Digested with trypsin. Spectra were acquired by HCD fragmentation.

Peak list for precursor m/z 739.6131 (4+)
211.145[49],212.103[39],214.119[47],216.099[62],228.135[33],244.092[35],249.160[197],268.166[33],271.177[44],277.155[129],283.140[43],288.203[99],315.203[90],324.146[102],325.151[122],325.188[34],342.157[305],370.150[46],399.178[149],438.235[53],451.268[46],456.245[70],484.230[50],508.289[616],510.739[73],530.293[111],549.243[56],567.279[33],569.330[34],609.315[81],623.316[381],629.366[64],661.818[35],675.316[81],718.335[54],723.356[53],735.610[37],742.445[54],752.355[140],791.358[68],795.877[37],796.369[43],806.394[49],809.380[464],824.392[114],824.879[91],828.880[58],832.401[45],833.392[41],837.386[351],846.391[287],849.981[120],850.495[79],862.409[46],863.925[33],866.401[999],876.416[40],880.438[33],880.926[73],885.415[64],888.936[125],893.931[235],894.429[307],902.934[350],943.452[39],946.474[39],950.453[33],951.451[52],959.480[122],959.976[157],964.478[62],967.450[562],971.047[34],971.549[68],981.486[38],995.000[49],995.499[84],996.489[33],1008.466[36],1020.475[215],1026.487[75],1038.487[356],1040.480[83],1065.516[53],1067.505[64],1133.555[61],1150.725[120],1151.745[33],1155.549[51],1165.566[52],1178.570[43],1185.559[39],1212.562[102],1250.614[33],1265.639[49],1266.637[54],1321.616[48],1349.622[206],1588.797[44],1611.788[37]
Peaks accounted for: 288.203 is y_2 | 451.268 is y_3 | 508.289 is y_4 | 623.316 is y_5 | 752.355 is y_6 | 809.380 is y_7 | 866.401 is y_8 | 967.450 is y_9 | 484.230 is y_9^2 | 1038.487 is y_10 | 342.157 is b_3 | 399.178 is b_4 | 609.315 is b_6 | 723.356 is b_7 | 1026.487 is b_10 | 1212.562 is b_11 | 1349.622 is b_12 | 675.316 is b_12^2 | 846.391 is b_16^2 | 902.934 is b_17^2 | 959.480 is b_18^2 | 995.000 is b_19^2 | 271.177 is y_2-17 | 1020.475 is y_10-18 | 510.739 is y_10-18^2 | 1133.555 is y_11-18 | 567.279 is y_11-18^2 | 1588.797 is y_16-18 | 863.925 is y_17-17^2 | 324.146 is b_3-18 | 806.394 is b_8-18 | 1008.466 is b_10-18 | 837.386 is b_16-18^2 | 893.931 is b_17-18^2 | 894.429 is b_17-17^2 | 1065.516 is b_21-17^2 | 211.145 is int PI | 216.099 is int NT | 228.135 is int IN | 244.092 is int GGE | 249.160 is int YI-28 | 268.166 is int GPI | 277.155 is int YI | 325.188 is int PIN | 456.245 is int PSGTI | 569.330 is int PSGTII | 959.976 is b_18^2 13C | 995.499 is b_19^2 13C
Top hit: GHFGPINTMAWHPSGTIIATGGEDGYIR, 99%
Molecular formula: C132H195N37O39S | Intensity explained: 73% | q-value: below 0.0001 | Neutral mass: 2954.423 Da